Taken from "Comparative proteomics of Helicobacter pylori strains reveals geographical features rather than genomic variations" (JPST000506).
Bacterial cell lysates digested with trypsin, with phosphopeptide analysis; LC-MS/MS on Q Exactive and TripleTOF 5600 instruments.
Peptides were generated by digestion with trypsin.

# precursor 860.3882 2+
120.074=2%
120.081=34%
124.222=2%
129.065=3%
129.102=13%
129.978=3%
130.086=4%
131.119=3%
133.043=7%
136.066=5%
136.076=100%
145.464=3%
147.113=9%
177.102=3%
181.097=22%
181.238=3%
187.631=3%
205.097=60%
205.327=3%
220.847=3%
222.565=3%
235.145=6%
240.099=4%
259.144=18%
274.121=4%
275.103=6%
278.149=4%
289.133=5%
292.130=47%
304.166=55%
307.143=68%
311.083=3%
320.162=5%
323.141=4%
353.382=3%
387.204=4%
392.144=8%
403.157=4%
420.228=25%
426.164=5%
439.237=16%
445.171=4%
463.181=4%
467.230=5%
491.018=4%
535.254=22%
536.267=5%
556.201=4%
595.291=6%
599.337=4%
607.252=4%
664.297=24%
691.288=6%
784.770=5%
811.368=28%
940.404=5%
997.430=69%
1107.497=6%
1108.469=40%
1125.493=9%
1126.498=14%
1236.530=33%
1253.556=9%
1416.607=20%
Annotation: 120.081 (imm. F); 129.102 (y(1)-H2O); 130.086 (y(1)-NH3); 133.043 (imm. C(cam)); 136.076 (imm. Y); 147.113 (y(1)); 177.102 (a(2)); 205.097 (b(2)); 274.121 (internal-LC[Carbamidomethyl]); 289.133 (y(2)-H2O); 292.130 (internal-YQ); 304.166 (b(3)); 307.143 (y(2)); 320.162 (internal-GVY); 392.144 (internal-FED); 420.228 (y(3)); 439.237 (a(4)); 463.181 (internal-GEFE); 467.230 (b(4)); 535.254 (y(4)); 595.291 (b(5)); 664.297 (y(5)); 811.368 (y(6)); 940.404 (y(7)); 997.430 (y(8)); 1108.469 (y(9)-NH3); 1125.493 (y(9)); 1236.530 (y(10)-NH3); 1253.556 (y(10)); 1416.607 (y(11))
Candidate: FGVYQQGEFEDLC[Carbamidomethyl]K [confident]
Chemical formula: C77H110N18O25S
Calculated monoisotopic mass: 1718.7610 Da
Error: +0.5 ppm
Bonds covered: 12 of 13
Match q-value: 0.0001
Source protein: Threonine--tRNA ligase (thrS, P56071)
Species: Helicobacter pylori
Measured neutral mass: 1718.762 Da
Order taken from the database: F1-G2